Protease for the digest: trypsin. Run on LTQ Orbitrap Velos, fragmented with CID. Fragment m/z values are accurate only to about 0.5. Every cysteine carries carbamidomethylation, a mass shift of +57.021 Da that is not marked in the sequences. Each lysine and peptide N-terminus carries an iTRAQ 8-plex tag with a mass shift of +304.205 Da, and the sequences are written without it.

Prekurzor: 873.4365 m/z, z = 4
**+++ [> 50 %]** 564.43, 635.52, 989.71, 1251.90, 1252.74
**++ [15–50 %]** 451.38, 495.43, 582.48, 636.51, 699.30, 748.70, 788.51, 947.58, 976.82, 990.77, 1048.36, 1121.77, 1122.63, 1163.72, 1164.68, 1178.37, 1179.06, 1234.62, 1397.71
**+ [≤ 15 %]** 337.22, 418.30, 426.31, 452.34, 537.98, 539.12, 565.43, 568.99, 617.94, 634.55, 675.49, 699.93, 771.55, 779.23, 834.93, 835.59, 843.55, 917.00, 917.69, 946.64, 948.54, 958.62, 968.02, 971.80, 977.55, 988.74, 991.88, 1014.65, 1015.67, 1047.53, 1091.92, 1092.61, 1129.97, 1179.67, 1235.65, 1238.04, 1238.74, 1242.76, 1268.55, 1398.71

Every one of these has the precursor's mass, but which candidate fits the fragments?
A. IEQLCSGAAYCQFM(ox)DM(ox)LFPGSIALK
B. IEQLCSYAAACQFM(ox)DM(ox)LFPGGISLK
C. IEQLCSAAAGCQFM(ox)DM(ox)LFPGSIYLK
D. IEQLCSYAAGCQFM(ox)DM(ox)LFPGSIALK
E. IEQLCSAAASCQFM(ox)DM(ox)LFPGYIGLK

Choice A (IEQLCSGAAYCQFM(ox)DM(ox)LFPGSIALK).

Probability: 99%
Interpreted peaks: 451.38 y1, 564.43 y2, 635.52 y3, 748.70 y4, 835.59 y5, 989.71 y7, 495.43 y7^2+, 568.99 y8^2+, 1047.53 y15^2+, 675.49 b3, 788.51 b4, 1092.61 b7, 1163.72 b8, 582.48 b8^2+, 1234.62 b9, 617.94 b9^2+, 1397.71 b10, 843.55 b12^2+, 917.00 b13^2+, 1048.36 b15^2+, 1121.77 b16^2+, 1178.37 b17^2+, 1251.90 b18^2+, 958.62 y14-H2O^2+, 771.55 b4-NH3, 1242.76 b18-H2O^2+, 418.30 b1 or y5^2+, 452.34 y1 iso1, 565.43 y2 iso1, 636.51 y3 iso1, 990.77 y7 iso1, 1235.65 b9 iso1, 1398.71 b10 iso1